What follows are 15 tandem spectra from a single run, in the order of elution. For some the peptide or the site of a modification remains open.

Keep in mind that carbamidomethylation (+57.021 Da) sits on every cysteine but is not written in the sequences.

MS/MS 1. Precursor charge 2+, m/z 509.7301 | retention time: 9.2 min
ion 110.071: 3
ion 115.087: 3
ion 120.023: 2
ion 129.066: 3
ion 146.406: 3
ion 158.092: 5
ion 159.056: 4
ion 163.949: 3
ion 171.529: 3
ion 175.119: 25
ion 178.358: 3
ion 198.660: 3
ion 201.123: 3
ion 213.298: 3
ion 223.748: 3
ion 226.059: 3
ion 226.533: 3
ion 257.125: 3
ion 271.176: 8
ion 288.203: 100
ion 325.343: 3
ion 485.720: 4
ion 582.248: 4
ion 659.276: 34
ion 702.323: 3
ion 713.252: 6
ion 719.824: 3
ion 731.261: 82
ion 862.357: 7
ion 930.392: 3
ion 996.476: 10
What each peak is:
175.119: y1 +R
288.203: y2 +L
731.261: b6
158.092: y1-NH3
271.176: y2-NH3
713.252: b6-H2O
Best match: [+42.0106]-MDETPDLR
How sure: tentative
Competing matches: none in contention

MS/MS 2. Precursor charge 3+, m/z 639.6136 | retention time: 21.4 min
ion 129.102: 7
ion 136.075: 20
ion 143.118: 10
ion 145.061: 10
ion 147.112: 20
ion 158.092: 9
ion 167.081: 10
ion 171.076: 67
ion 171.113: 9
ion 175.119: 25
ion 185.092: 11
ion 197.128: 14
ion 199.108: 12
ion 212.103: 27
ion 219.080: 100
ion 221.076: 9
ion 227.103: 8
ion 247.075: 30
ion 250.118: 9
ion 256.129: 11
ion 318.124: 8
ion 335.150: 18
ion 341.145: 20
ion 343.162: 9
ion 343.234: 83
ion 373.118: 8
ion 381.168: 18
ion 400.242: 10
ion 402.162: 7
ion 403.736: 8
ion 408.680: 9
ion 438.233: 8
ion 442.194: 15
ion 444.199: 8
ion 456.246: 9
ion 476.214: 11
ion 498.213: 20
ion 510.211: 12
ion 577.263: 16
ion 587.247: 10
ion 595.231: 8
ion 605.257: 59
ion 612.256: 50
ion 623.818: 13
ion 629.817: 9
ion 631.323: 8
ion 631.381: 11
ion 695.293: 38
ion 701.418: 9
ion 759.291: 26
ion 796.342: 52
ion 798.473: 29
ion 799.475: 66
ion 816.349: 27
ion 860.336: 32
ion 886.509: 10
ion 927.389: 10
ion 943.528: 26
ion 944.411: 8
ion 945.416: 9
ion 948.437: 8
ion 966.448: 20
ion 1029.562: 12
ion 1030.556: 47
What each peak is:
175.119: y1 +R
335.150: y2 +C
498.213: y3 +Y
612.256: y4 +N
759.291: y5 +M[+15.9949]
860.336: y6 +T
199.108: b2 +TP
442.194: b4 +EN
605.257: b5 +Y
816.349: b7 +PN
944.411: b9 +AG
158.092: y1-NH3
318.124: y2-NH3
595.231: y4-NH3
695.293: y5-CH4SO
796.342: y6-CH4SO
966.448: y8-CH4SO
587.247: b5-H2O
927.389: b9-NH3
171.113: a2
577.263: a5
341.145: internal-PEN
476.214: internal-LTM[+15.9949]N
136.075: imm Y
945.416: b9 M+1
Best match: TPENYPNAGLTM[+15.9949]NYCR
How sure: firm
Competing matches: none in contention
Elemental formula: C80H121N23O28S2; Intensity explained: 41%; Protein: Plasminogen (PLG, P00747); Position in protein: 412-427
Probable second peptide in the scan: DMSGSPASSIPVK (2+, m/z 638.32): y1 147.112, b2 247.075, y3 343.234, y7 701.418, y8 798.473, y11 1029.562

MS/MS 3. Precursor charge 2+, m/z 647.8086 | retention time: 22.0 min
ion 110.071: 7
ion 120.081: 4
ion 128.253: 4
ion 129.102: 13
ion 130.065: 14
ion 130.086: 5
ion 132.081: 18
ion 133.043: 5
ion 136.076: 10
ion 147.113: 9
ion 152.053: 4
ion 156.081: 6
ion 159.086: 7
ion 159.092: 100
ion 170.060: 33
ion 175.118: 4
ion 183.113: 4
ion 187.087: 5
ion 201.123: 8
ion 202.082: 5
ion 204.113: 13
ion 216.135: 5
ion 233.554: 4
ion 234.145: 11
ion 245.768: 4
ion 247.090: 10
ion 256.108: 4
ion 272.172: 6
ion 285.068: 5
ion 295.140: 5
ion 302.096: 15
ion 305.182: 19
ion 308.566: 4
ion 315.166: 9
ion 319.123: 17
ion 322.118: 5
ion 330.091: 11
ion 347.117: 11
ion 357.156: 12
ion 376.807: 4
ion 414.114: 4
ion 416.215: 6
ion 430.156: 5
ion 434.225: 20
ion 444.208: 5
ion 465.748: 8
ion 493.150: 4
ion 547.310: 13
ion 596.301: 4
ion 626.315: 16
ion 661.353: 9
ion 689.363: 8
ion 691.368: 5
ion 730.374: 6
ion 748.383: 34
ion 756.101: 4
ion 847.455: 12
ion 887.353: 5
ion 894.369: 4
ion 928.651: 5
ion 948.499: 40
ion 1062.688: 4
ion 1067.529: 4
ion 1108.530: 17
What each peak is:
147.113: y1 +K
234.145: y2 +S
305.182: y3 +A
434.225: y4 +E
547.310: y5 +L
661.353: y6 +N
748.383: y7 +S
847.455: y8 +V
948.499: y9 +T
1108.530: y10 +C
347.117: b2 +WC
129.102: y1-H2O
130.086: y1-NH3
216.135: y2-H2O
416.215: y4-H2O
730.374: y7-H2O
465.748: y9-H2O++
430.156: b3-H2O
319.123: a2
183.113: internal-TV-H2O
201.123: internal-TV
202.082: internal-SN
315.166: internal-SNL
444.208: internal-SNLE
133.043: imm C(cam)
159.092: imm W
Best match: WCTVSNLEASK
How sure: firm
Competing matches: none in contention
Elemental formula: C55H87N15O19S; Intensity explained: 58%

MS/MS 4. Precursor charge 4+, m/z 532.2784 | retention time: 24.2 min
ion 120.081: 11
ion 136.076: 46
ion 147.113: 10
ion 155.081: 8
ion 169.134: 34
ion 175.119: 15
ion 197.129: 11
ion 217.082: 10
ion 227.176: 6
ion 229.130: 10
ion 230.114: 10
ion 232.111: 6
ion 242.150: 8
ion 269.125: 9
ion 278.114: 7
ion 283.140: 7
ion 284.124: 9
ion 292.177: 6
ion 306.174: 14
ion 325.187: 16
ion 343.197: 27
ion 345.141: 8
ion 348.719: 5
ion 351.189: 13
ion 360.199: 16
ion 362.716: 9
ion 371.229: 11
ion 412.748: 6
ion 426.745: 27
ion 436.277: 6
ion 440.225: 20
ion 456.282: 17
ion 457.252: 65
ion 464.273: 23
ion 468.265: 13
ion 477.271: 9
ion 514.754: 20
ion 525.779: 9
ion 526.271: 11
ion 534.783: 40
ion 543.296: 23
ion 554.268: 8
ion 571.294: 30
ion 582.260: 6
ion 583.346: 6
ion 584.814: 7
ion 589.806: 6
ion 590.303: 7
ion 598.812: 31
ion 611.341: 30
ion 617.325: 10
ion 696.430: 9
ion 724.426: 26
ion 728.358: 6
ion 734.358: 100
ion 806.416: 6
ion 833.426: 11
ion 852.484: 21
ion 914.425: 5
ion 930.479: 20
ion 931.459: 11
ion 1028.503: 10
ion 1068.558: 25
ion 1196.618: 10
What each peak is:
175.119: y1 +R
360.199: y3 +GQ
457.252: y4 +P
229.130: y4++
571.294: y5 +N
734.358: y6 +Y
833.426: y7 +V
930.479: y8 +P
351.189: b3 +RGH
464.273: b4 +L
611.341: b5 +F
306.174: b5++
724.426: b6 +L
362.716: b6++
852.484: b7 +Q
426.745: b7++
477.271: b8++ +T
1068.558: b9 +D
534.783: b9++
1196.618: b10 +Q
598.812: b10++
440.225: y4-NH3
554.268: y5-NH3
468.265: b8-H2O++
525.779: b9-H2O++
526.271: b9-NH3++
589.806: b10-H2O++
590.303: b10-NH3++
436.277: a4
583.346: a5
696.430: a6
155.081: internal-PG
169.134: internal-PV-CO
197.129: internal-PV
217.082: internal-TD
230.114: internal-QT
242.150: internal-LQ
269.125: internal-NPG
278.114: internal-YN
283.140: internal-PGQ
325.187: internal-QPV
343.197: internal-LQT
345.141: internal-QTD
120.081: imm F
136.076: imm Y
Best match: RGHLFLQTDQPVYNPGQR
How sure: firm
Competing matches: none in contention
Elemental formula: C94H144N30O27; Intensity explained: 83%

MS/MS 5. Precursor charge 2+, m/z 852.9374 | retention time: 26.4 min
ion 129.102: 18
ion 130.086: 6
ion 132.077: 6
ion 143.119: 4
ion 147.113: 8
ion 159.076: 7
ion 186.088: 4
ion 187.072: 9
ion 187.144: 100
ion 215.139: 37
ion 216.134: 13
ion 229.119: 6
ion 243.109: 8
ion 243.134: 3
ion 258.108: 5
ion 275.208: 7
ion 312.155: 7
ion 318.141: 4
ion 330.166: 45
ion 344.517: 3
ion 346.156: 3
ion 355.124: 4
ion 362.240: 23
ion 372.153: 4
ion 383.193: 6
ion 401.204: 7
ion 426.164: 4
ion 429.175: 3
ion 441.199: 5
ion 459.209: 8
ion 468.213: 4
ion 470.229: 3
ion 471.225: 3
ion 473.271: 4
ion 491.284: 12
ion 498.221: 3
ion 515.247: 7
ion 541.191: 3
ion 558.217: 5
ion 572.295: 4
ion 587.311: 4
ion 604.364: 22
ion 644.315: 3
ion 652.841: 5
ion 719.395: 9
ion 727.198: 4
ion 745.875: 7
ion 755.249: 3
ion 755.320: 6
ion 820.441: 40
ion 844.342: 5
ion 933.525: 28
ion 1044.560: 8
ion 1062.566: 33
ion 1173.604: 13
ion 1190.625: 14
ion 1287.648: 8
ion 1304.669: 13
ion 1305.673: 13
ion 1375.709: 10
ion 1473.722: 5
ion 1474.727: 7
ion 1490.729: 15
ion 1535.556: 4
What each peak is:
147.113: y1 +K
275.208: y2 +K
362.240: y3 +S
491.284: y4 +E
604.364: y5 +L
719.395: y6 +D
820.441: y7 +T
933.525: y8 +I
1062.566: y9 +E
1190.625: y10 +Q
1304.669: y11 +N
652.841: y11++
1375.709: y12 +A
1490.729: y13 +D
745.875: y13++
215.139: b2 +TL
330.166: b3 +D
401.204: b4 +A
515.247: b5 +N
129.102: y1-H2O
130.086: y1-NH3
473.271: y4-H2O
1044.560: y9-H2O
1173.604: y10-NH3
587.311: y10-NH3++
1287.648: y11-NH3
1473.722: y13-NH3
312.155: b3-H2O
383.193: b4-H2O
498.221: b5-NH3
755.320: b7-NH3
187.144: a2
159.076: internal-DA-CO
186.088: internal-AN
187.072: internal-DA
216.134: internal-SK
229.119: internal-LD
243.109: internal-NQ
243.134: internal-EI
258.108: internal-QE
372.153: internal-NQE
429.175: internal-DANQ
459.209: internal-EITD
1305.673: y11 M+1
1474.727: y13-NH3 M+1
Best match: TLDANQEITDLESKK
How sure: firm
Competing matches: none in contention
Elemental formula: C71H121N19O29; Intensity explained: 89%

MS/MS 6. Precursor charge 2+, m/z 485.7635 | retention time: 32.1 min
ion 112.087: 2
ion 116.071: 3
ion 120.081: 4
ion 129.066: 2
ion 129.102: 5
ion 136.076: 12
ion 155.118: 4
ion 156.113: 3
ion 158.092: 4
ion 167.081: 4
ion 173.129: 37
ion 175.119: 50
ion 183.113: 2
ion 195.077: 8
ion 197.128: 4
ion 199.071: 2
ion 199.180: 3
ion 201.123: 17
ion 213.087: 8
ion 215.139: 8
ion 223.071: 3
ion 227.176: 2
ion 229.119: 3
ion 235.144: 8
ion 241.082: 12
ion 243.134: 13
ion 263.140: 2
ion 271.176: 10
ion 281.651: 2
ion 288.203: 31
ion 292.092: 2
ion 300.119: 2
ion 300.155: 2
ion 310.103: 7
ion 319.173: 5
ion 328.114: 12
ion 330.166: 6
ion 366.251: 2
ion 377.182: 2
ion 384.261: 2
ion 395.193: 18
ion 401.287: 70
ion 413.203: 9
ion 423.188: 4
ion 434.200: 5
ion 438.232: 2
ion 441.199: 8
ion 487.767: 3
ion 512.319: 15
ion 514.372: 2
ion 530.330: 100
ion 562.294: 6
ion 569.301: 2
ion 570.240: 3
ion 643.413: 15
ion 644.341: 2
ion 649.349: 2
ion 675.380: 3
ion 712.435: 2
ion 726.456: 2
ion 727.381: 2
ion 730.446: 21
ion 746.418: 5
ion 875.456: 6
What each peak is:
175.119: y1 +R
288.203: y2 +I
401.287: y3 +L
530.330: y4 +E
643.413: y5 +L
730.446: y6 +S
241.082: b2 +[-17.0265]-QE
328.114: b3 +S
441.199: b4 +L
570.240: b5 +E
158.092: y1-NH3
271.176: y2-NH3
384.261: y3-NH3
512.319: y4-H2O
712.435: y6-H2O
223.071: b2-H2O
310.103: b3-H2O
423.188: b4-H2O
213.087: a2
300.119: a3
413.203: a4
173.129: internal-SL-CO
183.113: internal-SL-H2O
199.180: internal-LI-CO
201.123: internal-SL
215.139: internal-LE-CO
227.176: internal-LI
243.134: internal-LE
330.166: internal-ESL
112.087: imm R-NH3
Best match: [-17.0265]-QESLELIR
How sure: firm
Competing matches: none in contention
Elemental formula: C42H71N11O15; Intensity explained: 77%; Protein: Complement C3 (C3, Q2UVX4); Position in protein: 1042-1049

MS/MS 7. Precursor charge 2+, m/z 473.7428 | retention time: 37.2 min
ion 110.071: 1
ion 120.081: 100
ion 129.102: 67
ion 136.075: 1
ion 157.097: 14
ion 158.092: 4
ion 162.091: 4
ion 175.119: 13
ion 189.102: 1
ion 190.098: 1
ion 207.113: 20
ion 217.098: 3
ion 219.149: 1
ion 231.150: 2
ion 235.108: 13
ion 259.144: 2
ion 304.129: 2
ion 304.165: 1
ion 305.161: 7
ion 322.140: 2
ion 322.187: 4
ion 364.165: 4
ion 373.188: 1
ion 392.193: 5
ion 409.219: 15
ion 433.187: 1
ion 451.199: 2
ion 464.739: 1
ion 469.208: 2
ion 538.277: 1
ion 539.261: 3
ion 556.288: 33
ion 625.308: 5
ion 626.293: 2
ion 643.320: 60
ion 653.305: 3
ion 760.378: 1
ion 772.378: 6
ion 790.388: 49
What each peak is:
175.119: y1 +R
322.187: y2 +F
409.219: y3 +S
556.288: y4 +F
643.320: y5 +S
790.388: y6 +F
157.097: b2 +GV
304.165: b3 +F
158.092: y1-NH3
305.161: y2-NH3
392.193: y3-NH3
538.277: y4-H2O
539.261: y4-NH3
626.293: y5-NH3
373.188: b4-H2O
129.102: a2
464.739: prec-H2O++
207.113: internal-FS-CO
217.098: internal-FS-H2O
235.108: internal-FS
304.129: internal-SFS-H2O
322.140: internal-SFS
469.208: internal-FSFS
120.081: imm F
Best match: GVFSFSFR
How sure: firm
Competing matches: none in contention
Elemental formula: C46H63N11O11; Intensity explained: 92%

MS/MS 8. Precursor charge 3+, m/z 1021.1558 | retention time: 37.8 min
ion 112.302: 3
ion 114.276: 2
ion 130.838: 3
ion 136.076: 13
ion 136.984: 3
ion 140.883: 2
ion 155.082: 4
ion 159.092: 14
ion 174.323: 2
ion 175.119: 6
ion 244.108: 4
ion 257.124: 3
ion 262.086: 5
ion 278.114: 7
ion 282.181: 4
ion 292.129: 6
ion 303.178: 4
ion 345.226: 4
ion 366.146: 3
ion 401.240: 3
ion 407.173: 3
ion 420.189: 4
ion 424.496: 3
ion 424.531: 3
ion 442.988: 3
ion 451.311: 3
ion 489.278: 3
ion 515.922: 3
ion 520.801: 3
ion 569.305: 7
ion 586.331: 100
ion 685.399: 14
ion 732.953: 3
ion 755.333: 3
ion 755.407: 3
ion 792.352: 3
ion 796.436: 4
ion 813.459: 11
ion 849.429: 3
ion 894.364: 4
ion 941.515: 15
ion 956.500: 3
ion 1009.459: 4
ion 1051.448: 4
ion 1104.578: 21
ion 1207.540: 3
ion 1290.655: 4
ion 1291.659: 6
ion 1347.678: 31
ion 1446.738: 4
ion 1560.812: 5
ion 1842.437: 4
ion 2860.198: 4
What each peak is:
175.119: y1 +R
345.226: y3 +GL
489.278: y5 +GS
586.331: y6 +P
685.399: y7 +V
813.459: y8 +Q
941.515: y9 +Q
1104.578: y10 +Y
1290.655: y11 +W
1347.678: y12 +G
1446.738: y13 +V
401.240: b4
792.352: b8
569.305: y6-NH3
796.436: y8-NH3
282.181: b3-H2O
155.082: internal-PG
244.108: internal-GW
257.124: internal-QQ
262.086: internal-TC
278.114: internal-YN
292.129: internal-YQ
407.173: internal-GWY
420.189: internal-YQQ
136.076: imm Y
159.092: imm W
1291.659: y11 M+1
Best match: VSITCSGSSSNIGSYNVGWYQQVPGSGLR picked at isotope +1
How sure: fair
Competing matches: VSITCSGSSSNIGTYTVGWYQQVPGSGLR - speculative
More than one peptide fits the precursor and some of the fragments.

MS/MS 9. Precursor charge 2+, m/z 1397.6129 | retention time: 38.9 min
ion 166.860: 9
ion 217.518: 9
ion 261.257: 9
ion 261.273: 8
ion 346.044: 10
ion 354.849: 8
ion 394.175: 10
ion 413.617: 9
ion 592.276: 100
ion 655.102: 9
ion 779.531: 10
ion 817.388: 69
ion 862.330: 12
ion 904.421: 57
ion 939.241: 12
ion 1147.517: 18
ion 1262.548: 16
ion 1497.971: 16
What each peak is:
394.175: y3 +CSK
592.276: y5 +PT
817.388: y7 +PQ
904.421: y8 +S
1147.517: y10 +GW
1262.548: y11 +D
862.330: b8
Best match: TMAGQDEEVVQCLADGWSPQPTCSK
How sure: good
Competing matches: none in contention
Elemental formula: C115H180N32O43S3; Intensity explained: 72%

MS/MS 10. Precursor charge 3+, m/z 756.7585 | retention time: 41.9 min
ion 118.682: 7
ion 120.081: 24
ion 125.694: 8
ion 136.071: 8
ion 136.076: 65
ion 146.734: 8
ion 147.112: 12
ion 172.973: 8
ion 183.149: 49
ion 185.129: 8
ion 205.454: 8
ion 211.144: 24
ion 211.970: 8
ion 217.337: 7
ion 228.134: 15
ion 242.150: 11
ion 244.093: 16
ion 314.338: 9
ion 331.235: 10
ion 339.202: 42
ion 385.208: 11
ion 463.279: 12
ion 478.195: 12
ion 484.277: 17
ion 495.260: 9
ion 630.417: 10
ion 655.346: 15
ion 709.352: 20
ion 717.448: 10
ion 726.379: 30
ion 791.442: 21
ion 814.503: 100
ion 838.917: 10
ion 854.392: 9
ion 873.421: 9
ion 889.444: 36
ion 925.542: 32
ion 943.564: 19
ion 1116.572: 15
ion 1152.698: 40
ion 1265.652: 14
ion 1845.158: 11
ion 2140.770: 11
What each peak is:
147.112: y1 +K
331.235: y3 +AL
630.417: y6 +SLV
717.448: y7 +S
814.503: y8 +P
1152.698: y11 +PIQ
655.346: b6
726.379: b7 +A
889.444: b8 +Y
1116.572: b10 +VQ
925.542: y9-NH3
463.279: y9-NH3++
709.352: b7-NH3
183.149: internal-PI-CO
185.129: internal-AL
211.144: internal-PI
228.134: internal-VQ
242.150: internal-LQ
244.093: internal-NE
339.202: internal-QPI
385.208: internal-PSSL
478.195: internal-NEAY
484.277: internal-PSSLV
136.076: imm Y
Best match: IGLQNEAYVQPIQPSSLVALK
How sure: good
Competing matches: none in contention
Elemental formula: C103H170N26O31; Intensity explained: 75%

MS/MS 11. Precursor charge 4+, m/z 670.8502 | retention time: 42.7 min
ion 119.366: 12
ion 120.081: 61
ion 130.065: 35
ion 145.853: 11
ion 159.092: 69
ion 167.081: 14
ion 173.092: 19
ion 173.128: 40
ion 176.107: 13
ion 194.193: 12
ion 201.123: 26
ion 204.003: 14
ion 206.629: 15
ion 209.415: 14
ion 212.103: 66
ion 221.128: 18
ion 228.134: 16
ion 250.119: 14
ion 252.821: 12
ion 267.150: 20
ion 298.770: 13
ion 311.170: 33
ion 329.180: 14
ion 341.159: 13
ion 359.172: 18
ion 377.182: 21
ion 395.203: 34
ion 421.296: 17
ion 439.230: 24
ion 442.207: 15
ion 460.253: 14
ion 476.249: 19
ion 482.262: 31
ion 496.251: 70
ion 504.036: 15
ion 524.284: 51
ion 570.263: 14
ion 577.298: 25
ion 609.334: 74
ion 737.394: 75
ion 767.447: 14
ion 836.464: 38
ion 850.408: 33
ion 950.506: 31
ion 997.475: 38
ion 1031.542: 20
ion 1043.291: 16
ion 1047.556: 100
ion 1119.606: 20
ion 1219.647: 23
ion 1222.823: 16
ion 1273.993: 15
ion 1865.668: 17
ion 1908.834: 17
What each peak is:
395.203: y3 +GYR
496.251: y4 +T
609.334: y5 +L
737.394: y6 +Q
836.464: y7 +V
950.506: y8 +N
1047.556: y9 +P
524.284: y9++
1219.647: y11 +TA
377.182: b3 +FTQ
476.249: b4 +V
577.298: b5 +T
359.172: b3-H2O
221.128: a2
173.092: internal-TA
173.128: internal-VT-CO
201.123: internal-VT
212.103: internal-PN
228.134: internal-QV
311.170: internal-PNV
329.180: internal-TQV
439.230: internal-PNVQ
120.081: imm F
159.092: imm W
Best match: FTQVTPTSLTAQWTAPNVQLTGYR
How sure: good
Competing matches: none in contention
Elemental formula: C121H186N32O37; Intensity explained: 65%

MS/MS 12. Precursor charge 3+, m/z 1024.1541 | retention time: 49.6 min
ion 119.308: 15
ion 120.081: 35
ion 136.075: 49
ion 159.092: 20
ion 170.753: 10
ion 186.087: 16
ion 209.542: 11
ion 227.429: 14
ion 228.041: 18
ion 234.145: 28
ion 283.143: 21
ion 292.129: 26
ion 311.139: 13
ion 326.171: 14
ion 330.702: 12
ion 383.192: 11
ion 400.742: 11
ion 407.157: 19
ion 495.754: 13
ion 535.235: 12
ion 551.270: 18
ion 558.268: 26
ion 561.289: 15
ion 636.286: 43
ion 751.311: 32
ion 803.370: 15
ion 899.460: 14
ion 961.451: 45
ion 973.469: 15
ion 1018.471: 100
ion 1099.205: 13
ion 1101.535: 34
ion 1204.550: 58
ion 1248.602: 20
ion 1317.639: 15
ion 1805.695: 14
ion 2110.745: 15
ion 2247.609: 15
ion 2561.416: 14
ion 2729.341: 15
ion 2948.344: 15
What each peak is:
234.145: y2 +SK
535.235: y5 +ADD
636.286: y6 +T
751.311: y7 +D
961.451: y9 +PL
1018.471: y10 +G
1204.550: y11 +W
1317.639: y12 +L
558.268: b5
803.370: b8 +SGT
973.469: b10 +LG
1101.535: b11 +Q
551.270: b11++
1248.602: b12 +F
186.087: internal-GQ
283.143: internal-FY-CO
292.129: internal-YQ
311.139: internal-FY
326.171: internal-PLD
383.192: internal-GPLD
407.157: internal-YQD
120.081: imm F
136.075: imm Y
159.092: imm W
Best match: FSSHVSGTLGQFYQDVLWGPLDTADDSK
How sure: good
Competing matches: none in contention
Elemental formula: C138H200N34O46; Intensity explained: 75%; Protein: Inter-alpha-trypsin inhibitor heavy chain H4 (ITIH4, Q3T052); Position in protein: 853-880

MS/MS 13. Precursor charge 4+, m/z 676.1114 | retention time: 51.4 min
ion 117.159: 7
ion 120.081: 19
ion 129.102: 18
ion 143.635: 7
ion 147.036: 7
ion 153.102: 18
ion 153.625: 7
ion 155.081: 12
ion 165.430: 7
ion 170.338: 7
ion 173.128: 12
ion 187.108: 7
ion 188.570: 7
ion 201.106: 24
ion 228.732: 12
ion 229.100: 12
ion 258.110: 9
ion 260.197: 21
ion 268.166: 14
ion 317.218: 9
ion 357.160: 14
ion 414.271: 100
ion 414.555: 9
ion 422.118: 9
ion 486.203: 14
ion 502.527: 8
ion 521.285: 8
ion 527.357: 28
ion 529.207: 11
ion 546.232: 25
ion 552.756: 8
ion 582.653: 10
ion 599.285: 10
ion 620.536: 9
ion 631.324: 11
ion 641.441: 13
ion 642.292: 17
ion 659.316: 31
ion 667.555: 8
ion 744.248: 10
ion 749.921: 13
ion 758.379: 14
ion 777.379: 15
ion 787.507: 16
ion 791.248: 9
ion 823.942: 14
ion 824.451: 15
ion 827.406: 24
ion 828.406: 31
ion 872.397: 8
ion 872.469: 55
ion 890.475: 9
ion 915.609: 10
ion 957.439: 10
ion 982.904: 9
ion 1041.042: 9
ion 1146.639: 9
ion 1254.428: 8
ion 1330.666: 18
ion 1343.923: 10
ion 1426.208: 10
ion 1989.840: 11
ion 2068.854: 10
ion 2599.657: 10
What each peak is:
260.197: y2 +LK
317.218: y3 +G
414.271: y4 +P
527.357: y5 +I
787.507: y7 +FI
915.609: y8 +K
823.942: y14++
872.469: y15++ +P
546.232: b5
659.316: b6 +L
758.379: b7 +V
129.102: y1-H2O
529.207: b5-NH3
642.292: b6-NH3
827.406: b8-H2O
631.324: a6
155.081: internal-PG
187.108: internal-VS
201.106: internal-PM-CO
229.100: internal-PM
258.110: internal-QE
268.166: internal-IPG
357.160: internal-PMQ
486.203: internal-PMQE
599.285: internal-PMQEL
120.081: imm F
Best match: NPNGYLVSIPMQELDDKFIIPGLK
How sure: good
Competing matches: none in contention
Elemental formula: C124H197N29O36S; Intensity explained: 57%

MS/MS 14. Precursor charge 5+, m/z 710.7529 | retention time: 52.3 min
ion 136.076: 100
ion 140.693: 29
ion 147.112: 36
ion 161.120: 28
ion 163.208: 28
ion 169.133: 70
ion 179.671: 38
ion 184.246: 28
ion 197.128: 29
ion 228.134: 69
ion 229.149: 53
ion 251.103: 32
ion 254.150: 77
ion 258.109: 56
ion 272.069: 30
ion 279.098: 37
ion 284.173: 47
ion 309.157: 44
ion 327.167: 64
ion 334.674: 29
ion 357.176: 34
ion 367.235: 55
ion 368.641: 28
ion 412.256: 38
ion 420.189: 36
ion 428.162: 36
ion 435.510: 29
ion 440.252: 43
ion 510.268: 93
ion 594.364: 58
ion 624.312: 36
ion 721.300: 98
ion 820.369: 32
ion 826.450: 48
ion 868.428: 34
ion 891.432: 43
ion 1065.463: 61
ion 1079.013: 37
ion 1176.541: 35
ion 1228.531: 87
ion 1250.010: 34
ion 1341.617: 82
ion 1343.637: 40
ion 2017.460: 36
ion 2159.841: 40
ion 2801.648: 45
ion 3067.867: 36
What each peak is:
147.112: y1 +K
284.173: y2 +H
510.268: y4 +PE
624.312: y5 +N
1065.463: y8 +DYY
1228.531: y9 +Y
1341.617: y10 +L
721.300: b7
820.369: b8 +V
1176.541: b11 +QEV
272.069: b2-H2O
428.162: b4-H2O
228.134: internal-GAV
254.150: internal-PVG
327.167: internal-PASA
357.176: internal-VQE
367.235: internal-PVGL
440.252: internal-PASAI
594.364: internal-PVGLVQ
136.076: imm Y
Best match: ECVGFGAVQEVPVGLVQPASAILYDYYNPEHK
How sure: good
Competing matches: none in contention
Elemental formula: C162H241N39O49S; Intensity explained: 53%

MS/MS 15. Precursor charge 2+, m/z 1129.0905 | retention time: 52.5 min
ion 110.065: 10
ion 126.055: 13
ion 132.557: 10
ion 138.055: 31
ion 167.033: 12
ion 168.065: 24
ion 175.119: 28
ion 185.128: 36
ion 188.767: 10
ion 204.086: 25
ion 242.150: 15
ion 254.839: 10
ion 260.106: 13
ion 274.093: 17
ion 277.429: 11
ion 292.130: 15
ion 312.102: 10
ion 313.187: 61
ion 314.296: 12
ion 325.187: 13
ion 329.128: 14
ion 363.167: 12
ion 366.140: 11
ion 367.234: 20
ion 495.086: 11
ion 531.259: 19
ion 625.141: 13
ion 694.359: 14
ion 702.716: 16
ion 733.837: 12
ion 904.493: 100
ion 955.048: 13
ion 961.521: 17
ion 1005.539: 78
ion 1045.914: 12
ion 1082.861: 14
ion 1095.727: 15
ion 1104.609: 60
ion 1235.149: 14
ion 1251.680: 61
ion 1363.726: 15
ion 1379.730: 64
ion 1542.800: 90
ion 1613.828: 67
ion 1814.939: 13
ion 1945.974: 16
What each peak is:
175.119: y1 +R
694.359: y6
904.493: y8 +PL
1005.539: y9 +T
1104.609: y10 +V
1251.680: y11 +F
1379.730: y12 +Q
1542.800: y13 +Y
1613.828: y14 +A
185.128: b2 +AL
313.187: b3 +Q
531.259: b5 +MS
242.150: internal-LQ
260.106: internal-QM
292.130: internal-YQ
363.167: internal-AYQ
Best match: ALQMSLAYQFVTPLTSMTVR
How sure: firm
Competing matches: none in contention
Elemental formula: C101H165N25O29S2; Intensity explained: 63%

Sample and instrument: The peptides result from digestion with trypsin. MS/MS acquired on Q Exactive.